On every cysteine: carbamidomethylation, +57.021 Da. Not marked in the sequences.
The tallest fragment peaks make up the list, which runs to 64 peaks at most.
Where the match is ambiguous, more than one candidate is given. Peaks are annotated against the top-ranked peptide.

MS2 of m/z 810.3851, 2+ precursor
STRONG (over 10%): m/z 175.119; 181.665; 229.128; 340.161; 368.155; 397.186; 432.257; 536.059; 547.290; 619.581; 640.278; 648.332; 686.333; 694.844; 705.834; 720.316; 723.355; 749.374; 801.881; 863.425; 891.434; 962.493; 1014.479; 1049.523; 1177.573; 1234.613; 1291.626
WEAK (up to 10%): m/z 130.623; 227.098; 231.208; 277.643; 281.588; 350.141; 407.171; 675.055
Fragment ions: 175.119 (y1+) | 432.257 (y4+) | 648.332 (y6+) | 749.374 (y7+) | 863.425 (y8+) | 962.493 (y9+) | 1049.523 (y10+) | 1177.573 (y11+) | 1234.613 (y12+) | 1291.626 (y13+) | 694.844 (y14++) | 723.355 (y15++) | 686.333 (y14-NH3++) | 368.155 (b5-H2O+) | 340.161 (internal PGGQ)
Candidate: SSGPGGQSVNTTDSAVR (99%)
Modifications: none | Elemental formula: C63H106N22O28 | Mass error: +0.6 ppm | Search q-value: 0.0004 | Protein: Peptide chain release factor 2 (prfB, P9WHG1) | Taxon: Mycobacterium tuberculosis | Observed mass: 1618.756 Da | Residues the ladder does not order: T12-D13, S14-V16

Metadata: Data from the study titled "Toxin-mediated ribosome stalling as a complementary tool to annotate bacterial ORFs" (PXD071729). Species: Mycobacterium tuberculosis H37Rv. Protein cleavage by trypsin. Recorded on Orbitrap Eclipse.